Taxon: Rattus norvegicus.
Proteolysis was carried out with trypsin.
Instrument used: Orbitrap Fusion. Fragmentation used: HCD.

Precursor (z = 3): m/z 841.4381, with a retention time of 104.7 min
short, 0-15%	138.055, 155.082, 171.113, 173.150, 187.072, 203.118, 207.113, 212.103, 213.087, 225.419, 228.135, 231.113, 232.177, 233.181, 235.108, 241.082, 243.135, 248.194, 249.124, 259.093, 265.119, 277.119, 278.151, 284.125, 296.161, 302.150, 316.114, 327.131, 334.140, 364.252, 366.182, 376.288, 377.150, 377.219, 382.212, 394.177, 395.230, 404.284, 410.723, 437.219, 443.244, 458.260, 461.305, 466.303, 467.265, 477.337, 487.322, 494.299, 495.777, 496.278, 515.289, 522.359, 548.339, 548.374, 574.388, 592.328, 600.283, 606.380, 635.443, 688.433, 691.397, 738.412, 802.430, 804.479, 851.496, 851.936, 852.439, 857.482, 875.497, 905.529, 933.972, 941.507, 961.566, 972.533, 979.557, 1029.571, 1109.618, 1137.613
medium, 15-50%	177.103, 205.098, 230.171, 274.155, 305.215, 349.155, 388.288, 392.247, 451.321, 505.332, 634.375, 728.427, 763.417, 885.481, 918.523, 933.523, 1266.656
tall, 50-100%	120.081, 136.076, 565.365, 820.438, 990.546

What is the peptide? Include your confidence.
[TMTpro]-SLEEGLGFEYAM[Oxidation]FYNK[TMTpro] - very likely

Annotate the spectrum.
120.08: Imm-F, 136.08: Imm-Y, 171.11: int. GL, 177.10: int. GF-CO, 187.07: int. EG, 205.10: int. GF, 207.11: int. YA-CO, 228.14: int. GLG, 235.11: int. YA, 241.08: int. EE-H2O, 243.14: int. LE, 249.12: int. FE-CO, 259.09: int. EE, 277.12: int. FE, 305.22: intact tag, 316.11: int. EEG, 334.14: int. GFE, 364.25: a1, 392.25: b1, 451.32: y1, 477.34: a2, 487.32: b2-H2O, 505.33: b2, 548.34: y2-NH3, 565.37: y2, 606.38: a3, 634.38: b3, 728.43: y3, 763.42: b4, 802.43: b5-H2O, 820.44: b5, 851.94: y11++, 852.44: y11++ isotope, 857.48: y4-H2O, 875.50: y4, 905.53: a6, 933.52: b6, 972.53: b7-H2O, 990.55: b7, 1029.57: y6-CH4SO, 1109.62: a8, 1137.61: b8, 1266.66: b9

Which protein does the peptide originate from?
Acyl-coenzyme A thioesterase THEM4 (Them4, Q566R0), residues 105 to 120.

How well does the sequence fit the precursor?
That is an error of +9.1 ppm, since the calculated m/z is 841.4305.

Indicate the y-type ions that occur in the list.
y1, y2, y3, y4 and y11.

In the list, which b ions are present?
b1, b2, b3, b4, b5, b6, b7, b8 and b9.